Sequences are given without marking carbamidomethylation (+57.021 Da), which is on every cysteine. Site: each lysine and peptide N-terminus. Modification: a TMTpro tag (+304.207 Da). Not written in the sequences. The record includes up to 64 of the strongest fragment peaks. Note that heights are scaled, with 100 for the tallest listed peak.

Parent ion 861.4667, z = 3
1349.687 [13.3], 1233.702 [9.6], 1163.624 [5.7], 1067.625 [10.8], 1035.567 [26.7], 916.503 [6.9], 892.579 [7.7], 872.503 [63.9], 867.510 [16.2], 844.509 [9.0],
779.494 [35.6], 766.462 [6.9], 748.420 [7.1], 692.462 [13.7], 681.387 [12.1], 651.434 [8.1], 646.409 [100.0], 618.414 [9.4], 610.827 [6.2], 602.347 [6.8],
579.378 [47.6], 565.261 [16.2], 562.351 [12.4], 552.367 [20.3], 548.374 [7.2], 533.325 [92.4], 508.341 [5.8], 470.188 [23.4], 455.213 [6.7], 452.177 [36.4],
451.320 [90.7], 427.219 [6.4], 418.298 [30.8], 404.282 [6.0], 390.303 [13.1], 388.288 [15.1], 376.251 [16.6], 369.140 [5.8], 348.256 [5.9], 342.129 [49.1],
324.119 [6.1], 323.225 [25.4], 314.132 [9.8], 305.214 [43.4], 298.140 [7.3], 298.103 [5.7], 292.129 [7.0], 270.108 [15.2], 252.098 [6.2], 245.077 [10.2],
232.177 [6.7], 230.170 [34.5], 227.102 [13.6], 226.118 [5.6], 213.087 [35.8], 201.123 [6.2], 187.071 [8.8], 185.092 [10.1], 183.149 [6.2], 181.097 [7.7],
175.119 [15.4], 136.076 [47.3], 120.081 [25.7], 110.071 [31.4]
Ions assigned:
646.409,b3
533.325,b2
451.320,y1
872.503,b5
342.129,int(EPD)
579.378,y2
136.076,Imm-Y
305.214,intact tag
213.087,int(PD)
779.494,y4
418.298,b1
1035.567,b6
692.462,y3
227.102,int(PE)
1349.687,b9
390.303,a1
562.351,y2-NH3
245.077,int(DE)
185.092,int(PD-CO)
1233.702,y8
618.414,a3
844.509,a5
187.071,int(GE)
892.579,y5
292.129,int(YQ)
455.213,int(DLPE)
201.123,int(IS)
324.119,int(EPD-H2O)
1163.624,b7
Top candidate: IDLPEYQGEPDEISIQK
ID confidence: 99%
Chemical formula: C103[13C]14H186N22[15N]4O38
Error: +0.4 ppm
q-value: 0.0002
Source protein: Inosine triphosphate pyrophosphatase (Itpa, Q9D892)
Position in protein: 40-56
Observed mass: 2581.378 Da
Residues the ladder does not order: P4-E5, G8-E9, P10-E12

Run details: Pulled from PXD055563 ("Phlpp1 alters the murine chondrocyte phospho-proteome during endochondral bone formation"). Species sampled: Mus musculus. Recorded for this sample: material: chondrocytes; extract: total protein (unenriched); fraction: 07. Enzymatic digestion was performed using trypsin. Instrument = Orbitrap Fusion Lumos.